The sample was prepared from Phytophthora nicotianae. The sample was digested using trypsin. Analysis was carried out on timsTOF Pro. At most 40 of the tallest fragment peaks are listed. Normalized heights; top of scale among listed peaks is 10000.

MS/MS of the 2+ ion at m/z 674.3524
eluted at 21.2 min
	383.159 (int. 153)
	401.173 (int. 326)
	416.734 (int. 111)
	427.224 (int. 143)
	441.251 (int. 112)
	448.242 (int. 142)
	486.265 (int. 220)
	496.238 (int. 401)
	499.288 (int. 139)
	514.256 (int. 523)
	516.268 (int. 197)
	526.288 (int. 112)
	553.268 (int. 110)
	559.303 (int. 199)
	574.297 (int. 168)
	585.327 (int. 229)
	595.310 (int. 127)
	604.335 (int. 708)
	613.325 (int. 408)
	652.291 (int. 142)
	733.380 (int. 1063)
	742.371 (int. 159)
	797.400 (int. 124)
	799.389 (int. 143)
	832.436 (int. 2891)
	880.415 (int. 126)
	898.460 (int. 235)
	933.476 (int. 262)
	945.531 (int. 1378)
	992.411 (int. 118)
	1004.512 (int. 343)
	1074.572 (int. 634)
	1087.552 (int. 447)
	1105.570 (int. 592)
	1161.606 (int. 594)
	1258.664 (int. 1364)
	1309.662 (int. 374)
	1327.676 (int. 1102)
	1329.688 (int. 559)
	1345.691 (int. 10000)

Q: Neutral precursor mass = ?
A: The calculation (m/z − 1.00728) × 2 returns 1346.690 Da.

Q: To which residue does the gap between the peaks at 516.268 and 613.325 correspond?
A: That is a gap of 97.057, so it matches proline (P) (residue mass 97.053).

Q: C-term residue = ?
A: It is lysine (K).

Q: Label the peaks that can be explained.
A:
| m/z | ion |
|---|---|
| 516.268 | b5 |
| 585.327 | a6 |
| 595.310 | b6-H2O |
| 613.325 | b6 |
| 742.371 | b7 |
| 832.436 | y8 |
| 933.476 | y9 |
| 1004.512 | y10 |
| 1087.552 | y11-H2O |
| 1105.570 | y11 |

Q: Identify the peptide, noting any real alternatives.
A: LETATPEMLGSAK
Conf.: very strong
Probable second peptide in the scan: SPSELVEGVTAEK, 2+, precursor 673.35. Ions: b4 401.173, y4 448.242, b5 514.256, y6 604.335, y7 733.380, b8 799.389, b9 898.460, y9 945.531, y10 1074.572, y11 1161.606, y12 1258.664